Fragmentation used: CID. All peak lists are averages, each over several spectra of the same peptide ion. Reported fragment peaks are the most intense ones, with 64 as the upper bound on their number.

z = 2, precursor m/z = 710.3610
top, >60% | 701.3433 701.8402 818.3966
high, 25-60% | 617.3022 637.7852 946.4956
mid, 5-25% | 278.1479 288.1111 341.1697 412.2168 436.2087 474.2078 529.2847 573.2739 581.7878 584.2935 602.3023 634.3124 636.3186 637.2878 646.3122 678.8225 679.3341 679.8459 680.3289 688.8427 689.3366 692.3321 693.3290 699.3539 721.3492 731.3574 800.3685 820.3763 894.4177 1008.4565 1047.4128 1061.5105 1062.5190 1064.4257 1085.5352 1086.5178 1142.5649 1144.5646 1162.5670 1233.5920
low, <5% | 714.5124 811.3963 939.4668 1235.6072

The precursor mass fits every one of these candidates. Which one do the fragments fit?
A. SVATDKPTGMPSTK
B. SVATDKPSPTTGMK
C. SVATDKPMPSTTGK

B, namely SVATDKPSPTTGMK. The matched b and y ions number 13 for A, 17 for B and 12 for C.

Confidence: 99%
Fragment matches: 278.1479 [y2] | 288.1111 [int ATD] | 341.1697 [b4-H2O] | 436.2087 [y4] | 474.2078 [b5] | 573.2739 [y11-NH3^2] | 581.7878 [y11^2] | 584.2935 [b6-H2O] | 602.3023 [b6] | 617.3022 [y12^2] | 634.3124 [y6] | 637.2878 [b13^2] | 637.7852 [b13^2 M+1] | 699.3539 [b7] | 701.3433 [precursor-H2O^2] | 701.8402 [precursor-NH3^2] | 721.3492 [y7] | 800.3685 [y8-H2O] | 818.3966 [y8] | 946.4956 [y9] | 1061.5105 [y10] | 1062.5190 [y10 M+1] | 1085.5352 [b11] | 1142.5649 [b12] | 1144.5646 [y11-H2O] | 1162.5670 [y11] | 1233.5920 [y12]